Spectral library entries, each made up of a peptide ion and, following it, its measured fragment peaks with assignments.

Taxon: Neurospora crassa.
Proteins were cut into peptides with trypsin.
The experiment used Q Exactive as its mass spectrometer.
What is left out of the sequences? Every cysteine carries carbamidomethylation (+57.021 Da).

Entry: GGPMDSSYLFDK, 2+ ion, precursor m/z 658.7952
110.0720 20
120.0810 100 Imm-F
129.1030 52 y1-18
130.0870 23 y1-17
136.0760 35 Imm-Y
147.1130 46 y1
153.1030 37
155.0820 12 int(GP)
157.0980 16
159.0920 51
185.0930 15
185.1650 20
201.1060 32 int(PM-28)
212.1040 67 b3
213.1600 15
229.1010 12 int(PM)
233.1660 52 int(LF-28)
244.1660 19
260.1980 15
261.1610 27 int(LF)
262.1410 33 y2
267.1460 18
272.1750 11
300.1720 12
344.1280 25 int(PMD)
399.2400 22
409.2100 45 y3
435.1510 11
446.2770 19
486.2690 19
522.2950 20 y4
585.3360 17
772.3940 11 y6
785.4490 13
859.4200 19 y7
872.4840 16
969.5370 13
974.4470 37 y8
1056.5740 14
1105.4919 21 y9
P(correct): 99%